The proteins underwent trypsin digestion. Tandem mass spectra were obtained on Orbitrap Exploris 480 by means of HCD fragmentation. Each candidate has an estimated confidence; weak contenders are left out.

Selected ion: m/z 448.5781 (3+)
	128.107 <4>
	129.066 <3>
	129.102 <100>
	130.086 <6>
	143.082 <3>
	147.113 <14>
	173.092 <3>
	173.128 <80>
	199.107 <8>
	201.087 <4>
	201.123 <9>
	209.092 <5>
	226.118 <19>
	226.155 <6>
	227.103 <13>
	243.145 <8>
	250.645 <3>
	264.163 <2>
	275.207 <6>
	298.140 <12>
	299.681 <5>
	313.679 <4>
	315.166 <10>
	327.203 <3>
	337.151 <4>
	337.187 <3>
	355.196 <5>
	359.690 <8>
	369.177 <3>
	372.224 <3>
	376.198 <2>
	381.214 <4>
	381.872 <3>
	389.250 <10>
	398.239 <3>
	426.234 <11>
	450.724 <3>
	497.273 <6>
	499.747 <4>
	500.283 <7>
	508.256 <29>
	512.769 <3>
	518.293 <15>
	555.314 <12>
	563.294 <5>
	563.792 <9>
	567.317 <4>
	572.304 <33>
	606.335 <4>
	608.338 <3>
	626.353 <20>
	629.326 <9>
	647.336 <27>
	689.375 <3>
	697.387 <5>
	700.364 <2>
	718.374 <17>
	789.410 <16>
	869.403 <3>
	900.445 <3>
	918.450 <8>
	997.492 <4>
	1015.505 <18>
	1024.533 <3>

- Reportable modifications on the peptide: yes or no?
  No reportable modification.

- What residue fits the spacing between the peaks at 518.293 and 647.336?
  The gap comes to 129.043. The residue that fits is glutamate (E), residue mass 129.043.

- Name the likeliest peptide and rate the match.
  #1 SIKPEAAEENKK (almost certain, 99%)

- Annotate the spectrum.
  129.102: y1-H2O; 130.086: y1-NH3; 143.082: internal-AA; 147.113: y1; 173.092: internal-EA-CO; 173.128: a2; 199.107: internal-PE-CO; 201.087: internal-EA; 201.123: b2; 209.092: internal-PE-H2O; 226.155: internal-KP; 227.103: internal-PE; 243.145: internal-NK; 250.645: y4-H2O^2+; 275.207: y2; 298.140: internal-PEA; 313.679: b6^2+; 315.166: y5-H2O^2+; 337.187: internal-KPE-H2O; 355.196: internal-KPE; 359.690: y6^2+; 369.177: internal-PEAA; 372.224: y3-NH3; 381.872: y10^3+; 389.250: y3; 426.234: internal-KPEA; 450.724: y8-H2O^2+; 499.747: y9-NH3^2+; 500.283: y4-H2O; 508.256: y9^2+; 518.293: y4; 555.314: b5; 563.294: y10-H2O^2+; 563.792: y10-NH3^2+; 572.304: y10^2+; 608.338: b6-H2O; 626.353: b6; 629.326: y5-H2O; 647.336: y5; 697.387: b7; 700.364: y6-H2O; 718.374: y6; 789.410: y7; 900.445: y8-H2O; 918.450: y8; 997.492: y9-H2O; 1015.505: y9